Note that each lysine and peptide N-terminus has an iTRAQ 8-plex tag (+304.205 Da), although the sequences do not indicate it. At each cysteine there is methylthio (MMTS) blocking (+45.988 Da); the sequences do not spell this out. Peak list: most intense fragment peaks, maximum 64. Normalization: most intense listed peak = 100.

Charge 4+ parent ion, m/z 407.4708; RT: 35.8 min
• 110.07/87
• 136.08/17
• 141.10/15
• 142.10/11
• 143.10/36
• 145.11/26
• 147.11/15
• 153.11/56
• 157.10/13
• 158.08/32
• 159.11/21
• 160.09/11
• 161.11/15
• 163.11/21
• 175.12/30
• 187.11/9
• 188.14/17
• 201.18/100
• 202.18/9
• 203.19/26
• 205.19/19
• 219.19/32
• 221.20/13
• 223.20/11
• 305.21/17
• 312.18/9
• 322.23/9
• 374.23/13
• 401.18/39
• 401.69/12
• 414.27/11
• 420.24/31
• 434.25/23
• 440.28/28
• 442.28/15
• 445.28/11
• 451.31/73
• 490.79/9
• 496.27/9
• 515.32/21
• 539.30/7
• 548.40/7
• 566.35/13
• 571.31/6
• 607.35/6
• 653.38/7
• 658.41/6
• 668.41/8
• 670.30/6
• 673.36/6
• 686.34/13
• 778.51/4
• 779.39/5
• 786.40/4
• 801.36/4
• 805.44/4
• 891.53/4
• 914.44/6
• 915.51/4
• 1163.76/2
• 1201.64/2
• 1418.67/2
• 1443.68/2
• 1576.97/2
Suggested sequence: EHDDIFDK
Match confidence: 0.99
Mods: only the fixed ones; Chemical formula: C58[13C]14H111N17[15N]2O23; Calculated mass: 1625.8511 Da; Precursor mass error: +1.9 ppm; Matched intensity: 25%; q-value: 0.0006; Neutral mass: 1625.854 Da; Order not shown by the fragments: none
Fragment assignments: 110.07: imm. H; 305.21: tag ion; 401.18: b4 2+; 434.25: b1; 451.31: y1; 566.35: y2; 571.31: b2; 686.34: b3; 801.36: b4; 914.44: b5

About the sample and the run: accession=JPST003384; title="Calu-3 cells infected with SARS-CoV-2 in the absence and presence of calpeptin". Material from Homo sapiens was analysed. Sample conditions: strain: Calu-3; material: cells. Digestion enzyme: trypsin. Instrument of acquisition: TripleTOF 5600.